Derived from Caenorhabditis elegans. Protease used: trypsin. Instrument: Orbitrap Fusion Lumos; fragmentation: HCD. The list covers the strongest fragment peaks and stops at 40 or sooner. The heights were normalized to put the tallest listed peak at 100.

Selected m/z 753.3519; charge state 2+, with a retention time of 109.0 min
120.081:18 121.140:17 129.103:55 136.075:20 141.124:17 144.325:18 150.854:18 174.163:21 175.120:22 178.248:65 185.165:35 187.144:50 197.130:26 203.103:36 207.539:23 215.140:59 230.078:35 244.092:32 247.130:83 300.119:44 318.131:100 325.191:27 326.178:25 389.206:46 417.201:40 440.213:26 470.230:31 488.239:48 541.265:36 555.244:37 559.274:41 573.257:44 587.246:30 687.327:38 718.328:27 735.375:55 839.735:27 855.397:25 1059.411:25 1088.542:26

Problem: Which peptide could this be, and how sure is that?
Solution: TTDVAAQLDNETLD
Probability correct: 99%

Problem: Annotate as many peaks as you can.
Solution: 203.103 [b2], 247.130 [y2], 300.119 [b3-H2O], 318.131 [b3], 389.206 [a4], 417.201 [b4], 470.230 [b5-H2O], 488.239 [b5], 541.265 [b6-H2O], 559.274 [b6], 573.257 [y5-H2O], 687.327 [b7]